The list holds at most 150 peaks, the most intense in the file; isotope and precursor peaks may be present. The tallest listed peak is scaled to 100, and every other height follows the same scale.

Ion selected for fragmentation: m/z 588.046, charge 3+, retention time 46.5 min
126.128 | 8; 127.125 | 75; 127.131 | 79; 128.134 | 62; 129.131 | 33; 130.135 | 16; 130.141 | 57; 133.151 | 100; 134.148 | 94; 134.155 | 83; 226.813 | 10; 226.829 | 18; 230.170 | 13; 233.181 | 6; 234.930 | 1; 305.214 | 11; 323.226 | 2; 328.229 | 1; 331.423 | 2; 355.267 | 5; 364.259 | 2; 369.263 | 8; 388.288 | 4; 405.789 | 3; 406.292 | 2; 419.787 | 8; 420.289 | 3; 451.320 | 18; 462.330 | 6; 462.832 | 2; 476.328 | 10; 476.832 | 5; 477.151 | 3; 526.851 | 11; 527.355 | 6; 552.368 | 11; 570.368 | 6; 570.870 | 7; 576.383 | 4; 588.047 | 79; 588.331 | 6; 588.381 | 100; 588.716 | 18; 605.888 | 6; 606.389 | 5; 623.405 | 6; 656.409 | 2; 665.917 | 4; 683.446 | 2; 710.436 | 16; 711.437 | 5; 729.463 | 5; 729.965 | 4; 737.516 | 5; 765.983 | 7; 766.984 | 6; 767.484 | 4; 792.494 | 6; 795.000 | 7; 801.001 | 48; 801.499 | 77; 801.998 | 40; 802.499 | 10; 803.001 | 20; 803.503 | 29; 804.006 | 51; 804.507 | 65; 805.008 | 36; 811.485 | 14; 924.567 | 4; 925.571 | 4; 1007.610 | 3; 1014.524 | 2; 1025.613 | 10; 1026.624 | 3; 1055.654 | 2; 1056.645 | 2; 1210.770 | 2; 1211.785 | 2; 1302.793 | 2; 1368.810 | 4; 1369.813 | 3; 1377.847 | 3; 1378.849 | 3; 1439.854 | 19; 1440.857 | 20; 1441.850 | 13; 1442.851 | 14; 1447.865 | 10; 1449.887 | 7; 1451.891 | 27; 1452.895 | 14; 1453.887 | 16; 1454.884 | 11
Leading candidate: (+304.21)-K(+304.21)TLTSATK(+304.21) (confidence 0.99)
Modified residues: a TMTpro tag on the N-terminus, a TMTpro tag on K1 and a TMTpro tag on K8; Theoretical neutral mass: 1761.1182 Da; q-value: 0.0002; Measured neutral mass: 1761.116 Da; Order not fixed by the main ion series: none
Assignments: [(451.320, "y1+"), (552.368, "y2+"), (623.405, "y3+"), (710.436, "y4+"), (811.485, "y5+"), (924.567, "y6+"), (1025.613, "y7+"), (737.516, "b1+"), (369.263, "b1++"), (419.787, "b2++"), (476.328, "b3++"), (526.851, "b4++"), (570.368, "b5++"), (1210.770, "b6+"), (605.888, "b6++"), (656.409, "b7++"), (1007.610, "y7-H2O+"), (588.047, "precursor+++"), (305.214, "whole tag"), (126.128, "reporter ion"), (127.125, "reporter ion"), (127.131, "reporter ion"), (128.134, "reporter ion"), (129.131, "reporter ion"), (130.135, "reporter ion"), (130.141, "reporter ion"), (133.151, "reporter ion"), (134.148, "reporter ion"), (134.155, "reporter ion"), (420.289, "b2++ iso1"), (476.832, "b3++ iso1"), (527.355, "b4++ iso1"), (570.870, "b5++ iso1"), (588.381, "precursor+++ iso1"), (588.716, "precursor+++ iso2"), (606.389, "b6++ iso1"), (711.437, "y4+ iso1"), (925.571, "y6+ iso1"), (1026.624, "y7+ iso1")]

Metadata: Enzyme used for proteolysis: trypsin. Instrument of acquisition: Orbitrap Fusion Lumos.